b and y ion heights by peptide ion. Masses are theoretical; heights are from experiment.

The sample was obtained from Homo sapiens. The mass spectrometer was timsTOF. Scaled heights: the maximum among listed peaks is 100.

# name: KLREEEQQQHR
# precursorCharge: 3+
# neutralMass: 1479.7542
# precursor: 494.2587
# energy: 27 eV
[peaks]
- {398.287, 61} (b3+)
- {440.236, 47} (y3+)
- {542.244, 45} (y8++)
- {568.295, 36} (y4+)
- {656.373, 39} (b5+)
- {676.837, 71} (y10++)
- {696.354, 100} (y5+)
- {785.415, 78} (b6+)
- {913.474, 37} (b7+)
END

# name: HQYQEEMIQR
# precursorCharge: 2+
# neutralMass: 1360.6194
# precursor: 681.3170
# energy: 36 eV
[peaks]
- {266.125, 18} (b2+)
- {429.188, 66} (b3+)
- {547.302, 72} (y4+)
- {557.247, 28} (b4+)
- {676.345, 34} (y5+)
- {805.387, 70} (y6+)
- {933.446, 79} (y7+)
- {946.372, 100} (b7+)
- {1096.509, 46} (y8+)
- {1224.568, 52} (y9+)
END

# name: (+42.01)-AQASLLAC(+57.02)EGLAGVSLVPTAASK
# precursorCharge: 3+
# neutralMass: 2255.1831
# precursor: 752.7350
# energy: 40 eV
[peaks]
- {242.114, 46} (b2+)
- {376.219, 100} (y4+)
- {400.183, 78} (b4+)
- {574.320, 92} (y6+)
- {626.351, 74} (b6+)
- {673.388, 43} (y7+)
- {786.472, 47} (y8+)
- {873.504, 88} (y9+)
- {972.572, 39} (y10+)
- {1029.594, 31} (y11+)
- {1043.483, 11} (b10+)
- {1100.631, 96} (y12+)
END

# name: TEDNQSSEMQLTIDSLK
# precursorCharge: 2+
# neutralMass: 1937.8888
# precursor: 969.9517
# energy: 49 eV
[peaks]
- {231.098, 90} (b2+)
- {462.256, 100} (y4+)
- {575.340, 60} (y5+)
- {588.226, 56} (b5+)
- {675.258, 66} (b6+)
- {676.388, 99} (y6+)
- {762.290, 35} (b7+)
- {789.472, 51} (y7+)
- {917.530, 23} (y8+)
- {1048.571, 51} (y9+)
- {1150.432, 56} (b10+)
- {1177.613, 10} (y10+)
- {1351.677, 32} (y12+)
- {1479.736, 58} (y13+)
END

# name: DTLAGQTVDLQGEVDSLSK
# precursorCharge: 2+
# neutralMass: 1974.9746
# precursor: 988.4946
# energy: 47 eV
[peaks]
- {330.166, 72} (b3+)
- {347.229, 48} (y3+)
- {401.203, 88} (b4+)
- {434.261, 74} (y4+)
- {458.225, 55} (b5+)
- {549.288, 66} (y5+)
- {586.283, 100} (b6+)
- {687.331, 52} (b7+)
- {777.399, 53} (y7+)
- {834.420, 67} (y8+)
- {901.426, 51} (b9+)
- {962.479, 50} (y9+)
- {1014.510, 41} (b10+)
- {1075.563, 35} (y10+)
- {1190.590, 41} (y11+)
END

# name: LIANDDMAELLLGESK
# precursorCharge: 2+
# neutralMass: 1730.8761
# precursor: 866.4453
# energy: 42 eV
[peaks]
- {412.255, 40} (b4+)
- {420.209, 83} (y4+)
- {533.293, 70} (y5+)
- {646.377, 100} (y6+)
- {759.461, 84} (y7+)
- {888.504, 64} (y8+)
- {973.430, 96} (b9+)
END

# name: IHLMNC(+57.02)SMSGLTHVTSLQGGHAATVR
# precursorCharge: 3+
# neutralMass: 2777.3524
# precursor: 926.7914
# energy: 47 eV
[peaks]
- {364.234, 61} (b3+)
- {741.836, 37} (b13++)
- {767.908, 9} (y15++)
- {768.411, 84} (y8+)
- {885.410, 57} (b16++)
- {896.470, 54} (y9+)
- {961.997, 46} (y19++)
- {1005.513, 38} (y20++)
- {1009.554, 100} (y10+)
- {1131.532, 57} (b21++)
- {1197.633, 47} (y12+)
- {1208.070, 79} (y23++)
- {1264.612, 35} (y24++)
END

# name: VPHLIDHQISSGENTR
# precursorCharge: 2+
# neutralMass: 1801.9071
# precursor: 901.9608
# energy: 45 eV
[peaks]
- {334.187, 68} (b3+)
- {447.271, 100} (b4+)
- {560.355, 81} (b5+)
- {663.306, 63} (y6+)
- {675.382, 69} (b6+)
- {750.338, 72} (y7+)
- {812.441, 26} (b7+)
- {863.422, 47} (y8+)
- {940.500, 61} (b8+)
- {991.480, 83} (y9+)
- {1053.584, 54} (b9+)
- {1128.539, 44} (y10+)
- {1243.566, 50} (y11+)
- {1356.650, 22} (y12+)
END